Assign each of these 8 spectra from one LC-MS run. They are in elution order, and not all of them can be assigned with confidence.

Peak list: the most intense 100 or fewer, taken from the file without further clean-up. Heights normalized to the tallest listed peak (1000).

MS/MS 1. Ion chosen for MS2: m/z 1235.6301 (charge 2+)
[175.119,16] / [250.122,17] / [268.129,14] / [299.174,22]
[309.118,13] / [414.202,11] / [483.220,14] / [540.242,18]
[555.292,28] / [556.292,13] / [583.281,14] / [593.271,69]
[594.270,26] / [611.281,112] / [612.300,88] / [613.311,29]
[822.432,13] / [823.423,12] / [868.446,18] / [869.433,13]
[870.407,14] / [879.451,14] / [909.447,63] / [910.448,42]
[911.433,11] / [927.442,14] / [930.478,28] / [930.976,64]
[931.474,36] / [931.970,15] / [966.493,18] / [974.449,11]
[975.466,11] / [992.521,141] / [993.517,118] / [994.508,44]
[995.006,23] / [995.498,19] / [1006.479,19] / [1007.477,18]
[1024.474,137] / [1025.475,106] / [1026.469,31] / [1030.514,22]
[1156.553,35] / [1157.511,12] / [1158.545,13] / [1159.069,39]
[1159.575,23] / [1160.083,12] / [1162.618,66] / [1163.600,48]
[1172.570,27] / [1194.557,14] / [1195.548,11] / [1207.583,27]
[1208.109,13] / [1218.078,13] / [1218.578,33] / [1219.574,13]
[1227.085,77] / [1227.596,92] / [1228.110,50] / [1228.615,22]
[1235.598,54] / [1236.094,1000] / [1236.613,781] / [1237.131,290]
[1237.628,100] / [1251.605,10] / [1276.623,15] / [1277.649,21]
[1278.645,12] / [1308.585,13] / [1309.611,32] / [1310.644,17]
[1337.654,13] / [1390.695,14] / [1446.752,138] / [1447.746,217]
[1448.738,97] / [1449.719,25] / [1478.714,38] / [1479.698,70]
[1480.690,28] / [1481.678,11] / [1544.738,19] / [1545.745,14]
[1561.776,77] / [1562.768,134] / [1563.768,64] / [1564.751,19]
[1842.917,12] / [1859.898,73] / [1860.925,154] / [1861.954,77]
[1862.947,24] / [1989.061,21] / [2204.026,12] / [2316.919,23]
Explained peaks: 175.119 (y1), 250.122 (b3-18), 268.129 (b3), 483.220 (b6), 540.242 (b7), 555.292 (y5), 556.292 (y5+i), 583.281 (a8), 593.271 (b8-18), 594.270 (b8-18+i), 611.281 (b8), 612.300 (y6), 822.432 (y8), 879.451 (y9), 909.447 (b11), 910.448 (b11+i), 930.478 (y19(2+)), 975.466 (y10-17), 992.521 (y10), 993.517 (y10+i), 1006.479 (b23-17(2+)), 1024.474 (b12), 1025.475 (b12+i), 1162.618 (y12), 1194.557 (b14), 1227.085 (prec-17(2+)), 1227.596 (prec-17(2+)+i), 1446.752 (y15), 1447.746 (y15+i), 1448.738 (y15+2i), 1478.714 (b17), 1544.738 (y16-17), 1545.745 (y16-17+i), 1561.776 (y16), 1562.768 (y16+i), 1563.768 (y16+2i), 1842.917 (y19-17)
Best candidate: GPP[Oxidation]GSAGAP[Oxidation]GKDGLNGLP[Oxidation]GPIGP[Oxidation]P[Oxidation]GPR, 30% or GPP[Oxidation]GSAGAP[Oxidation]GKDGLNGLP[Oxidation]GPIGPP[Oxidation]GP[Oxidation]R, 30%
The fragments leave the site open.

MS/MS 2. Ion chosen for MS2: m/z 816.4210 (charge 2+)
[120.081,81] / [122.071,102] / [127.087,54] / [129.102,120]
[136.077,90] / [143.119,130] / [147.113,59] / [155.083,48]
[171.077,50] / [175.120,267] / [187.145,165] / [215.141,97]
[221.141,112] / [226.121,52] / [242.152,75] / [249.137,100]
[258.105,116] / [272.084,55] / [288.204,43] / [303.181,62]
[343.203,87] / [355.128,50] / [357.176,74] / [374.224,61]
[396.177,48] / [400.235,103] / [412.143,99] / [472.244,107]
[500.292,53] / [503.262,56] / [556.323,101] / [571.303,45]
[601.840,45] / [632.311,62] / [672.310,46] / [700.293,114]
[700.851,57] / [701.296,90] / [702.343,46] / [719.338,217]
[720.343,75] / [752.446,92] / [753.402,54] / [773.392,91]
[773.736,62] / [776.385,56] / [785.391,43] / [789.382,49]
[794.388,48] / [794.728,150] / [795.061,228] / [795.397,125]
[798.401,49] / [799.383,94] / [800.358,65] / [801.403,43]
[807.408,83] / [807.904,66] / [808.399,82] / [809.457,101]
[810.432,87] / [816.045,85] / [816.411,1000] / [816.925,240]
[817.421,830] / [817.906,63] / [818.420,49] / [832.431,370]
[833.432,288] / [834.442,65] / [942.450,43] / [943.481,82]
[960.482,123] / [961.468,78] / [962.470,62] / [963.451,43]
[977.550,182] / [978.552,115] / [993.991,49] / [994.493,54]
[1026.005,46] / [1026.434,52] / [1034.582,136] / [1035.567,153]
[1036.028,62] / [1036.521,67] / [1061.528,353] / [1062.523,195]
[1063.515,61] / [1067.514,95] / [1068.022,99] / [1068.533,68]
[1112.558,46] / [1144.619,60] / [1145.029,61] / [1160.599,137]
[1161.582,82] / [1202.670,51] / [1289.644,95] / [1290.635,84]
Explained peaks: 175.120 (y1), 187.145 (a2), 215.141 (b2), 303.181 (y2), 343.203 (b3), 472.244 (b4), 503.262 (y4), 632.311 (y5), 700.851 (y12-17(2+)), 719.338 (y6), 720.343 (y6+i), 807.408 (prec-18(2+)), 807.904 (prec-18(2+)+i), 808.399 (prec-18(2+)+2i), 832.431 (y7), 833.432 (y7+i), 834.442 (y7+2i), 960.482 (y8), 1061.528 (y9), 1062.523 (y9+i), 1112.558 (b10-17), 1160.599 (y10), 1289.644 (y11)
Best candidate: TLQEVTQLSQ[Deamidated]EAQR, 99%

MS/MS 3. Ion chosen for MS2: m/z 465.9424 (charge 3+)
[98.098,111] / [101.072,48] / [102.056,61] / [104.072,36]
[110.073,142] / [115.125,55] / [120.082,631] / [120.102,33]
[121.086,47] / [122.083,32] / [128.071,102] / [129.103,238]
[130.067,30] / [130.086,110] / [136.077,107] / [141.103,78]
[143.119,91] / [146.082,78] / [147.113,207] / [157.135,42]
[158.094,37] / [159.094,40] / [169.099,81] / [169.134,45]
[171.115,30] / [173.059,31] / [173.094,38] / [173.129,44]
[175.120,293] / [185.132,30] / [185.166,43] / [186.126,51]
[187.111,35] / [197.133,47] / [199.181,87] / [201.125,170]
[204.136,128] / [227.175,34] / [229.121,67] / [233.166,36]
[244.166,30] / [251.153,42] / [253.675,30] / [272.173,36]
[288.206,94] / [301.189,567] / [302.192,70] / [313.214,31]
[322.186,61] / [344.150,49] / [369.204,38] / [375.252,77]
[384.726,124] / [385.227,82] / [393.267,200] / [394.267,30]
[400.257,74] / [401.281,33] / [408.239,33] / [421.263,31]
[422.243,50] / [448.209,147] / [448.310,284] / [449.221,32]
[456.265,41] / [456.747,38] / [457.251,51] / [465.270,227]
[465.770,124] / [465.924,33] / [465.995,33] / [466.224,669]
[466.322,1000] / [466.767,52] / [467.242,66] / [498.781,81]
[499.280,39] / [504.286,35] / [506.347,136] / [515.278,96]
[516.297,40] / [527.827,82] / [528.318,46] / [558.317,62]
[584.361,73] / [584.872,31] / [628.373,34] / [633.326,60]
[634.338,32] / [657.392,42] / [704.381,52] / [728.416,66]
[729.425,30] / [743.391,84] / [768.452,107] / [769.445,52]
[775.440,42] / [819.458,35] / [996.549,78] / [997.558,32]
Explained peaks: 110.073 (Imm-H), 115.125 (a1), 120.082 (Imm-F), 121.086 (Imm-F+i), 129.103 (y1-18), 130.086 (y1-17), 147.113 (y1), 186.126 (y2-18), 187.111 (y2-17), 197.133 (b3(2+)), 201.125 (internal DI-28), 204.136 (y2), 229.121 (internal DI), 251.153 (internal IH), 253.675 (b4(2+)), 301.189 (y3), 302.192 (y3+i), 344.150 (internal DID), 375.252 (b3-18), 384.726 (b6(2+)), 385.227 (b6(2+)+i), 393.267 (b3), 394.267 (b3+i), 400.257 (y4), 498.781 (b8(2+)), 499.280 (b8(2+)+i), 506.347 (b4), 515.278 (y5), 628.373 (y6), 743.391 (y7), 768.452 (b6), 996.549 (b8), 997.558 (b8+i)
Best candidate: K[Methyl]IHLFDIDVPGK, 90%

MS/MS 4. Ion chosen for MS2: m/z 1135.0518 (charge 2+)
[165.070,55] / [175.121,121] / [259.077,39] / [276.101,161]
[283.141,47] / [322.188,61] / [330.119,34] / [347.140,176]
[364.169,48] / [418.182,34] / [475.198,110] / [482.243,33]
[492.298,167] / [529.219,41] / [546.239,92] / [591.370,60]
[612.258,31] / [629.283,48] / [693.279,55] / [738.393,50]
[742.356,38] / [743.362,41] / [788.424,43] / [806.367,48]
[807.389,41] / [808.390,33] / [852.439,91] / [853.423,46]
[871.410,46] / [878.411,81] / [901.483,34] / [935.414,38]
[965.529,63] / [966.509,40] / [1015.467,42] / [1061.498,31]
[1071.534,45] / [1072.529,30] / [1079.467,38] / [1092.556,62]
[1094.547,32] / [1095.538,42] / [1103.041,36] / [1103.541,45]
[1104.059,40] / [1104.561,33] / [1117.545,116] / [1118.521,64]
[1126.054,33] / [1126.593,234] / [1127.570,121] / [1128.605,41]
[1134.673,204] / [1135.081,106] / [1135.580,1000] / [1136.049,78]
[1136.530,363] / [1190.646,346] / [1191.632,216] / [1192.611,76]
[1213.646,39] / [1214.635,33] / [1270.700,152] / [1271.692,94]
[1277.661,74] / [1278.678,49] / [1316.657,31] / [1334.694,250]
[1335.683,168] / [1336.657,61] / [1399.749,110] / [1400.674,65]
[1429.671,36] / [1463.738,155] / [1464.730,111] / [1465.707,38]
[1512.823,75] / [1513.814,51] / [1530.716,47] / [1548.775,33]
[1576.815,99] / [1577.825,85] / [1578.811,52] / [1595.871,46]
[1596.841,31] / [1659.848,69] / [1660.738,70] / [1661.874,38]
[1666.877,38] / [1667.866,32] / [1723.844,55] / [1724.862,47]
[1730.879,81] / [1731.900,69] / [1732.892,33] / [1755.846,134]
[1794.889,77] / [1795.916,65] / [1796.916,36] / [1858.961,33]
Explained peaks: 175.121 (y1), 322.188 (y2), 492.298 (y4), 591.370 (y5), 693.279 (b6), 738.393 (y6), 806.367 (b7), 852.439 (y7), 935.414 (b8), 965.529 (y8), 1079.467 (b10), 1126.054 (prec-18(2+)), 1190.646 (y10), 1270.700 (y12-64), 1277.661 (y11), 1316.657 (y12-18), 1334.694 (y12), 1399.749 (y13-64), 1463.738 (y13), 1464.730 (y13+i), 1512.823 (y14-64), 1513.814 (y14-64+i), 1576.815 (y14), 1577.825 (y14+i), 1660.738 (b15-18)
Best candidate: MQAQAM[Dioxidation]LEGSPQLNM[Oxidation]VGLFR, 85% or M[Dioxidation]QAQAMLEGSPQLNM[Oxidation]VGLFR, 5%
The fragments leave the site open.

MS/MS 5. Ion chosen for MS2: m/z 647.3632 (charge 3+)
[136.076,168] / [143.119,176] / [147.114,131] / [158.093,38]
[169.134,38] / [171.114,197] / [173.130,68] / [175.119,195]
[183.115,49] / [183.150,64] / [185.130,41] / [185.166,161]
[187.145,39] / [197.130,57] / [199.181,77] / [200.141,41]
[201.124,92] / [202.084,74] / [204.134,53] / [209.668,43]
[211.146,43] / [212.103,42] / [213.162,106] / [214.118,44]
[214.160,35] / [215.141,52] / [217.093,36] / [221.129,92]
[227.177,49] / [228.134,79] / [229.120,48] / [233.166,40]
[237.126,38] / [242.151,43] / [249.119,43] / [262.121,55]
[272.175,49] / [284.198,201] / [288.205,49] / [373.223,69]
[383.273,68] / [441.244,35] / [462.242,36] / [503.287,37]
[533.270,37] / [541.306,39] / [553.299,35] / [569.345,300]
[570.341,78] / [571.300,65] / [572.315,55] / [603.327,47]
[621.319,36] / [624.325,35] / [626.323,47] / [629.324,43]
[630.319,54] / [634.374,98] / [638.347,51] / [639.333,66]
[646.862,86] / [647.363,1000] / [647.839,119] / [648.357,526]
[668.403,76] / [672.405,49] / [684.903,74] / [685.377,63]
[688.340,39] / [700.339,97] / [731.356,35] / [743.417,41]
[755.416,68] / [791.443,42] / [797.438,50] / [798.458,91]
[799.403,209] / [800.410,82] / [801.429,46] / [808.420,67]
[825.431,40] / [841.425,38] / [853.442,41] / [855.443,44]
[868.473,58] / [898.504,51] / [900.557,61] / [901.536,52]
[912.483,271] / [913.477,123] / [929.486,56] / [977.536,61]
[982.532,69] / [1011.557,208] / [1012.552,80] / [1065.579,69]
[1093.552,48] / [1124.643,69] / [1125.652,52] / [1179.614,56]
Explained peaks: 158.093 (y1-17), 175.119 (y1), 214.160 (a2), 228.134 (y4-17(2+)), 242.151 (b2), 373.223 (y3), 441.244 (y8-17(2+)), 541.306 (b5), 569.345 (y5), 647.363 (prec(3+)), 668.403 (y6), 688.340 (b6), 797.438 (y7), 801.429 (b7), 841.425 (b8-17), 898.504 (y8), 929.486 (b9), 1065.579 (y10-17)
Best candidate: LQQ[Deamidated]AVM[Oxidation]LGALTEVPVPTR, 75% or LQ[Deamidated]QAVM[Oxidation]LGALTEVPVPTR, 5%
The fragments leave the site open.

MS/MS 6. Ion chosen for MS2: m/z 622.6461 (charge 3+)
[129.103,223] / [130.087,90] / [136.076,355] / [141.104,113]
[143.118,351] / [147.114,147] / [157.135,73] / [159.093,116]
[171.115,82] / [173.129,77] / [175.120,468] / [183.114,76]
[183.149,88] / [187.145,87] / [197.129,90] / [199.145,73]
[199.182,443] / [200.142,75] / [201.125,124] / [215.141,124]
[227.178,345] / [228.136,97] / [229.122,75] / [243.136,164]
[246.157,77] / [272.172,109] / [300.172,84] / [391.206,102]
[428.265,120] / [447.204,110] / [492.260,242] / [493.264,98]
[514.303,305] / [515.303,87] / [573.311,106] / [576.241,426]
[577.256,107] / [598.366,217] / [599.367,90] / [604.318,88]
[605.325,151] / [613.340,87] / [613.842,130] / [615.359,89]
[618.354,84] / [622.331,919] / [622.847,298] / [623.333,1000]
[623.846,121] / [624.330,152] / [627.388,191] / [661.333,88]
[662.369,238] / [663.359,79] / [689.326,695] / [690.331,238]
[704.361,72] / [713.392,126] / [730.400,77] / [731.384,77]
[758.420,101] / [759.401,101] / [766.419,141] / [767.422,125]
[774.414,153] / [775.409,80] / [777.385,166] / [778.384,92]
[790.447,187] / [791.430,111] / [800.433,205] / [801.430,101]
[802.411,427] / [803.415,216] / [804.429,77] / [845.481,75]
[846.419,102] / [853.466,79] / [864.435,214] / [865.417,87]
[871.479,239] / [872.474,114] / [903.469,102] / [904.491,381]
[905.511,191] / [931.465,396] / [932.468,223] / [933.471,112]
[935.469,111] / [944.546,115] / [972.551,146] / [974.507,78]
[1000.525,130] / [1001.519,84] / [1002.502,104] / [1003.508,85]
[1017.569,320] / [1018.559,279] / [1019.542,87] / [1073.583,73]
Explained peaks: 175.120 (y1), 246.157 (y2), 428.265 (y4-64), 447.204 (b3), 492.260 (y4), 493.264 (y4+i), 576.241 (b4), 598.366 (y6-64), 599.367 (y6-64+i), 661.333 (a5), 662.369 (y6), 689.326 (b5), 690.331 (b5+i), 774.414 (a6), 777.385 (y7), 778.384 (y7+i), 800.433 (y8-64), 801.430 (y8-64+i), 802.411 (b6), 803.415 (b6+i), 846.419 (y8-18), 864.435 (y8), 931.465 (b7), 932.468 (b7+i), 933.471 (b7+2i), 935.469 (y9), 1002.502 (b8), 1003.508 (b8+i)
Best candidate: [Formyl]-RFDEILEASDGIM[Oxidation]VAR, 75%

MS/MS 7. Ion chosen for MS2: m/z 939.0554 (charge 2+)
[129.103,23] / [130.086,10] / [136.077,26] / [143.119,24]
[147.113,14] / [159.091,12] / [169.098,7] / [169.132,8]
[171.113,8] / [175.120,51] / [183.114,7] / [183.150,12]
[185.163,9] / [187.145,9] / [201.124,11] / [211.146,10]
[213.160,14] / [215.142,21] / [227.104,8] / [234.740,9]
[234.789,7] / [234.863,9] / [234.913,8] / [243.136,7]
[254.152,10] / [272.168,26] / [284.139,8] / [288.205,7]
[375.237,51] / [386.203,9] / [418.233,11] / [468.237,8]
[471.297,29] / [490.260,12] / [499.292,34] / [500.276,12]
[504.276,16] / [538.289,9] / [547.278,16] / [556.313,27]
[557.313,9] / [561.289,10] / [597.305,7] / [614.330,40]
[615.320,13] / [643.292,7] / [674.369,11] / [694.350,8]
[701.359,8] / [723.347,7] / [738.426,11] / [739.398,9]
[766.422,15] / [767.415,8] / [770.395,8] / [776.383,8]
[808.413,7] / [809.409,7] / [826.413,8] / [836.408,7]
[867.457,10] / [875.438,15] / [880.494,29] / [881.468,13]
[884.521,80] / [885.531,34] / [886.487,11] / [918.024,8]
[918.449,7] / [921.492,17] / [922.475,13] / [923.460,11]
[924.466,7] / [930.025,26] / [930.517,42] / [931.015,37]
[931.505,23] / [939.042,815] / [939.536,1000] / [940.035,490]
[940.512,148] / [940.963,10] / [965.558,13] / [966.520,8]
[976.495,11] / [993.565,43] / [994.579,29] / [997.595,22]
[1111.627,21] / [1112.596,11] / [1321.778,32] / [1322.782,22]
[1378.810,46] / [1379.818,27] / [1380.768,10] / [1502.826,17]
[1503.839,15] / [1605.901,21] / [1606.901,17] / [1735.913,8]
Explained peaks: 175.120 (y1), 254.152 (b2-18), 375.237 (y3), 386.203 (b4), 490.260 (y4), 499.292 (b5), 538.289 (b6-18), 556.313 (b6), 557.313 (b6+i), 561.289 (y5), 880.494 (b9), 884.521 (y8), 885.531 (y8+i), 930.025 (prec-18(2+)), 930.517 (prec-17(2+)), 931.015 (prec-17(2+)+i), 939.042 (prec(2+)), 939.536 (prec(2+)+i), 940.035 (prec(2+)+2i), 993.565 (b10), 997.595 (y9), 1111.627 (y10), 1321.778 (y12), 1322.782 (y12+i), 1378.810 (y13), 1379.818 (y13+i), 1605.901 (y16), 1606.901 (y16+i)
Best candidate: K[Methyl]EGGLGPLNIPLLADVTR, 70% or KE[Methyl]GGLGPLNIPLLADVTR, 20%
The fragments leave the site open.

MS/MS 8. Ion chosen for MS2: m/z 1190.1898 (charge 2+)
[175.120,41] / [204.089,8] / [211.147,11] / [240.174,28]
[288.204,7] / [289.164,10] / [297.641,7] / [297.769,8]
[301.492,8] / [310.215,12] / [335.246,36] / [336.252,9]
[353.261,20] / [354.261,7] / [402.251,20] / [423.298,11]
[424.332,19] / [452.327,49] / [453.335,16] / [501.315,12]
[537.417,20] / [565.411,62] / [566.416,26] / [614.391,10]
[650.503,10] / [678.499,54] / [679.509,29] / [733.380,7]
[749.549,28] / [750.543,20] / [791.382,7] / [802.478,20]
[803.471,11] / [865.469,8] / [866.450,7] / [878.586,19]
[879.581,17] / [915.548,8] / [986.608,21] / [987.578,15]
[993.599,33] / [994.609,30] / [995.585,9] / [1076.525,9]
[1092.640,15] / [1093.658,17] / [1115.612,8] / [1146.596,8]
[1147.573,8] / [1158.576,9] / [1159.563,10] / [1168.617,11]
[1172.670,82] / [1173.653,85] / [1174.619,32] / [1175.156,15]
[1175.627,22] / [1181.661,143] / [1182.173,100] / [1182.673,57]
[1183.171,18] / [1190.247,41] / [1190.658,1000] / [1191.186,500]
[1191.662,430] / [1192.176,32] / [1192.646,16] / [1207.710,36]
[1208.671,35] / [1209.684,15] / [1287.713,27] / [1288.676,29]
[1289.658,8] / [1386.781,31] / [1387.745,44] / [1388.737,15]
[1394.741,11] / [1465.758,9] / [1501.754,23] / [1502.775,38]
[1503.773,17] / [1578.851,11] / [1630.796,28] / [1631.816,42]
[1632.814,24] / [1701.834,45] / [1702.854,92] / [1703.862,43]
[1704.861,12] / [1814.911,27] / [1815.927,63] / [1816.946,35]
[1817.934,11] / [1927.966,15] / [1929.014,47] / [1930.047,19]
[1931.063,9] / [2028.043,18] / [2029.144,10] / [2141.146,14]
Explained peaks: 175.120 (y1), 211.147 (internal PL), 240.174 (b2), 289.164 (y2), 310.215 (internal PLV), 335.246 (b3-18), 336.252 (b3-18+i), 353.261 (b3), 354.261 (b3+i), 402.251 (y3), 423.298 (internal PLVI), 424.332 (a4), 452.327 (b4), 453.335 (b4+i), 501.315 (y4), 537.417 (a5), 565.411 (b5), 566.416 (b5+i), 614.391 (y5), 650.503 (a6), 678.499 (b6), 679.509 (b6+i), 802.478 (y7), 878.586 (b8), 915.548 (y8), 986.608 (y9), 993.599 (b9), 994.609 (b9+i), 1172.670 (y11), 1181.661 (prec-17(2+)), 1182.173 (prec-17(2+)+i), 1182.673 (prec-17(2+)+2i), 1183.171 (prec-17(2+)+3i), 1207.710 (b11), 1287.713 (y12), 1386.781 (y13), 1630.796 (y15), 1701.834 (y16)
Best candidate: K[Methyl]PLVIIAEDVDGEALSTLVLNR, 75% or PK[Methyl]LVIIAEDVDGEALSTLVLNR, 15%
These differ by one swap of neighbours.

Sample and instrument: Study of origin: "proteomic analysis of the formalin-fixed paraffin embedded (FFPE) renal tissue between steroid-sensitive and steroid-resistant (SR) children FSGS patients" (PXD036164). This sample is of Homo sapiens origin. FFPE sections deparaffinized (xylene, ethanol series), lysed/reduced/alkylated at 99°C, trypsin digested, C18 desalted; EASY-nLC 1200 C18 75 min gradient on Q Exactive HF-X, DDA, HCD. Experimental condition: material: kidney biopsy, formalin-fixed paraffin-embedded; clinical group: focal segmental glomerulosclerosis (children). Proteolysis was carried out with trypsin. Fragmentation by HCD.